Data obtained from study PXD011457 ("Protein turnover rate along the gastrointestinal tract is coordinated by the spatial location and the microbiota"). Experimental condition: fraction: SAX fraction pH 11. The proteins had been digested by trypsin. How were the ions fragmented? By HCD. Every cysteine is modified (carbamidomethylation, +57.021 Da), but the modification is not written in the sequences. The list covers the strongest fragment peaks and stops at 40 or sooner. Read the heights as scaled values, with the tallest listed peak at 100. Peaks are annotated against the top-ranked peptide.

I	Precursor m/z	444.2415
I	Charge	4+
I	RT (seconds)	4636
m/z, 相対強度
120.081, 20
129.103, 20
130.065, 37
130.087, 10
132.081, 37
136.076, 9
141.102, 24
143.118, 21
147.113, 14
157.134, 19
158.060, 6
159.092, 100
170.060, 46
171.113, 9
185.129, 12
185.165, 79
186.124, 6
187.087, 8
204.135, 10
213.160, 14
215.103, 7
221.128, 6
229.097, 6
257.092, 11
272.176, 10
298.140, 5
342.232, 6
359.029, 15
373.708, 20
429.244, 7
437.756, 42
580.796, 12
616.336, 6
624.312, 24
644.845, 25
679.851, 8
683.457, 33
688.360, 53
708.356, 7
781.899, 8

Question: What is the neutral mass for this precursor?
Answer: M = (m/z − 1.00728) × 4 = 1772.937 Da.

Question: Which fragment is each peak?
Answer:
159.09 W immonium
185.17 a2
688.36 y12 2+
437.76 y7 2+
644.85 y11 2+
143.12 internal-GL-CO
129.10 y1-H2O
213.16 b2
147.11 y1
130.09 y1-NH3
204.14 y2
171.11 internal-GL
679.85 y12-NH3 2+
429.24 y7-NH3 2+
186.12 y2-H2O
616.34 y10 2+

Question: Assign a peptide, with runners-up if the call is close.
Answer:
  VLWSGLEDQRRMVGK (0.99)

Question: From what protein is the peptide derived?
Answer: Integrin alpha-3 (Itga3, Q62470), residues 147 to 161.

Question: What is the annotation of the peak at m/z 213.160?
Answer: The annotation at m/z 213.160 is b2, which stands for the first 2 residues (VL), charge 1+.